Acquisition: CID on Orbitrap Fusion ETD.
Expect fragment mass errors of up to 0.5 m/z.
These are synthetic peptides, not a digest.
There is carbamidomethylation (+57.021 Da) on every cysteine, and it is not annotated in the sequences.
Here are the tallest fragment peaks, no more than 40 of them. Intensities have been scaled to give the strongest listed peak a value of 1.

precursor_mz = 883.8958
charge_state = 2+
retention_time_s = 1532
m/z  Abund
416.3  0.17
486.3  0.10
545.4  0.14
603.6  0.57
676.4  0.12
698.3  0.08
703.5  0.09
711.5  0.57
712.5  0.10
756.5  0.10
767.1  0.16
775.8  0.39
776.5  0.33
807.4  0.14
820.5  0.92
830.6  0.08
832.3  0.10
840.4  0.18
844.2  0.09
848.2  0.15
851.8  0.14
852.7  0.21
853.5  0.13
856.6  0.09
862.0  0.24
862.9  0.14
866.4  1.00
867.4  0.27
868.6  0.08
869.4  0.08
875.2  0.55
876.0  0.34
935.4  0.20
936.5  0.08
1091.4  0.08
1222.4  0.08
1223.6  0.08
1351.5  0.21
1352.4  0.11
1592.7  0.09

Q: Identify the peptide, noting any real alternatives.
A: SEESENRQMMEQLR
ID confidence: confident

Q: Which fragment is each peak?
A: 416.3 y3 | 545.4 y4 | 603.6 y9^2+ | 676.4 y5 | 711.5 y11^2+ | 767.1 y12-18^2+ | 775.8 y12^2+ | 807.4 y6 | 832.3 b7 | 840.4 y13^2+ | 875.2 parent-18^2+ | 935.4 y7 | 936.5 y7 iso1 | 1091.4 b9 | 1222.4 b10 | 1351.5 b11 | 1352.4 b11 iso1 | 1592.7 b13

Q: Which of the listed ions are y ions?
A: y3, y4, y5, y6, y7, y9, y11, y12 and y13.

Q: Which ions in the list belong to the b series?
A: b7, b9, b10, b11 and b13.